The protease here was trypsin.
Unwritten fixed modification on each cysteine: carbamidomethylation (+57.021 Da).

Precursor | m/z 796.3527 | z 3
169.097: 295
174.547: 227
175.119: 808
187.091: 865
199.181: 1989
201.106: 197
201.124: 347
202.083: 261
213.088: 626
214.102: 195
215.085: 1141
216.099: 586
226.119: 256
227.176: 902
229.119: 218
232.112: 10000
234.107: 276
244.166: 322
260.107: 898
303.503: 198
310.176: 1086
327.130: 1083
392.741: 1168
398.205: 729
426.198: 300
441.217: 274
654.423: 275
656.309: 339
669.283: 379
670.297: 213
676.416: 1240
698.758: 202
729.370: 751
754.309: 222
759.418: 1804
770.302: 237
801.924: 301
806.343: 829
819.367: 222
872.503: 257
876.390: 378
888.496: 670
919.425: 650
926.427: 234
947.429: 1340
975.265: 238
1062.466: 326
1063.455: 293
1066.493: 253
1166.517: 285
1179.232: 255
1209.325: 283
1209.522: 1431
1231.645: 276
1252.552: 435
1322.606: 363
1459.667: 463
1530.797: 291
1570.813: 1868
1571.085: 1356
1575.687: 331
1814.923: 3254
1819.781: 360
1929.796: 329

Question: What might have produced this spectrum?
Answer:
1. CVPDNVQDHLFDAGYSQMYK 99%

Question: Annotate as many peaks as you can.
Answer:
| m/z | ion |
|---|---|
| 232.11 | a2 |
| 260.11 | b2 |
| 310.18 | y2 |
| 327.13 | int. PDN |
| 426.20 | int. VPDN |
| 441.22 | y3 |
| 656.31 | y5 |
| 669.28 | int. PDNVQD |
| 819.37 | y6 |
| 876.39 | y7 |
| 947.43 | y8 |
| 1062.47 | y9 |
| 1209.52 | y10 |
| 1322.61 | y11 |
| 1459.67 | y12 |
| 1929.80 | b17-NH3 |